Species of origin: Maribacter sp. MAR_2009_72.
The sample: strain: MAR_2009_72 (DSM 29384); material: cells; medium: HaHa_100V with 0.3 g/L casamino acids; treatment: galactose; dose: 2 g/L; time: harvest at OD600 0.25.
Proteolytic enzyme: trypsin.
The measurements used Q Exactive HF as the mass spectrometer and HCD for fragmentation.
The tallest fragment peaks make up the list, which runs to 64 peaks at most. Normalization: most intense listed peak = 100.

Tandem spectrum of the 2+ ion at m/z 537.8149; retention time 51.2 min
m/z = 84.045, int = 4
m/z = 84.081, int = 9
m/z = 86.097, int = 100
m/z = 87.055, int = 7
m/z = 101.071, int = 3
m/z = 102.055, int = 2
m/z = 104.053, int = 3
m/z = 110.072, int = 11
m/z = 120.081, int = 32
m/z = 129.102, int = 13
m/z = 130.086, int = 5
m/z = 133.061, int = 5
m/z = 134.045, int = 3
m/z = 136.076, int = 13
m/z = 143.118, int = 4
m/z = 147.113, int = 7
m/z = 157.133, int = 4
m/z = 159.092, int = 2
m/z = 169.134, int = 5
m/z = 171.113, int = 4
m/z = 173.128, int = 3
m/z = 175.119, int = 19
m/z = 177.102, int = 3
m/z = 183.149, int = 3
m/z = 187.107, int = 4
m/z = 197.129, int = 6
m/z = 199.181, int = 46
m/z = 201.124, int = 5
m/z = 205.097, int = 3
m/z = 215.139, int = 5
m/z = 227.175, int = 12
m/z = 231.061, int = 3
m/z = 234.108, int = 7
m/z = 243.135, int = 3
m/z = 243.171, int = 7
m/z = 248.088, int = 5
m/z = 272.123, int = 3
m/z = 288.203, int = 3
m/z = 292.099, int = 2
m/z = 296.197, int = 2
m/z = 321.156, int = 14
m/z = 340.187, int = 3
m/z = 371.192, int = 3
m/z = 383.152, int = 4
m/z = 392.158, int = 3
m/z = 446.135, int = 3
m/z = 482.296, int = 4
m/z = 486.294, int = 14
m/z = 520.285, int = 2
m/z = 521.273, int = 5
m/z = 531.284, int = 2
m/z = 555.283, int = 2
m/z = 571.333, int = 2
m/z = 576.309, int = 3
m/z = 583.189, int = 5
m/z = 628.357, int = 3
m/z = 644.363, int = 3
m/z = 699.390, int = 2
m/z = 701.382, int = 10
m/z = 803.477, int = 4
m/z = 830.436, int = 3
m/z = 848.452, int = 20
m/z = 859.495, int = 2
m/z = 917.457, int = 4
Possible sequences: {"LIFGGTPLEK": "firm"}
Mods: none; Elemental formula: C51H83N11O14; Intensity explained: 59%; Observed mass: 1073.615 Da
Peaks accounted for:
m/z = 84.045, int = 4, annotation = imm. E-18
m/z = 84.081, int = 9, annotation = imm. K-17
m/z = 86.097, int = 100, annotation = imm. L/I
m/z = 87.055, int = 7, annotation = unknown
m/z = 101.071, int = 3, annotation = unknown
m/z = 102.055, int = 2, annotation = imm. E
m/z = 104.053, int = 3, annotation = unknown
m/z = 110.072, int = 11, annotation = unknown
m/z = 120.081, int = 32, annotation = imm. F
m/z = 129.102, int = 13, annotation = y1-18
m/z = 130.086, int = 5, annotation = y1-17
m/z = 133.061, int = 5, annotation = unknown
m/z = 134.045, int = 3, annotation = unknown
m/z = 136.076, int = 13, annotation = unknown
m/z = 143.118, int = 4, annotation = unknown
m/z = 147.113, int = 7, annotation = y1
m/z = 157.133, int = 4, annotation = unknown
m/z = 159.092, int = 2, annotation = unknown
m/z = 169.134, int = 5, annotation = unknown
m/z = 171.113, int = 4, annotation = unknown
m/z = 173.128, int = 3, annotation = unknown
m/z = 175.119, int = 19, annotation = unknown
m/z = 177.102, int = 3, annotation = int FG-28
m/z = 183.149, int = 3, annotation = unknown
m/z = 187.107, int = 4, annotation = unknown
m/z = 197.129, int = 6, annotation = unknown
m/z = 199.181, int = 46, annotation = a2
m/z = 201.124, int = 5, annotation = unknown
m/z = 205.097, int = 3, annotation = int FG
m/z = 215.139, int = 5, annotation = int LE-28
m/z = 227.175, int = 12, annotation = b2
m/z = 231.061, int = 3, annotation = unknown
m/z = 234.108, int = 7, annotation = unknown
m/z = 243.135, int = 3, annotation = int LE
m/z = 243.171, int = 7, annotation = unknown
m/z = 248.088, int = 5, annotation = unknown
m/z = 272.123, int = 3, annotation = unknown
m/z = 288.203, int = 3, annotation = unknown
m/z = 292.099, int = 2, annotation = unknown
m/z = 296.197, int = 2, annotation = unknown
m/z = 321.156, int = 14, annotation = unknown
m/z = 340.187, int = 3, annotation = int PLE
m/z = 371.192, int = 3, annotation = unknown
m/z = 383.152, int = 4, annotation = unknown
m/z = 392.158, int = 3, annotation = unknown
m/z = 446.135, int = 3, annotation = unknown
m/z = 482.296, int = 4, annotation = unknown
m/z = 486.294, int = 14, annotation = y4
m/z = 520.285, int = 2, annotation = unknown
m/z = 521.273, int = 5, annotation = unknown
m/z = 531.284, int = 2, annotation = unknown
m/z = 555.283, int = 2, annotation = unknown
m/z = 571.333, int = 2, annotation = unknown
m/z = 576.309, int = 3, annotation = unknown
m/z = 583.189, int = 5, annotation = unknown
m/z = 628.357, int = 3, annotation = unknown
m/z = 644.363, int = 3, annotation = y6
m/z = 699.390, int = 2, annotation = unknown
m/z = 701.382, int = 10, annotation = y7
m/z = 803.477, int = 4, annotation = unknown
m/z = 830.436, int = 3, annotation = y8-18
m/z = 848.452, int = 20, annotation = y8
m/z = 859.495, int = 2, annotation = unknown
m/z = 917.457, int = 4, annotation = unknown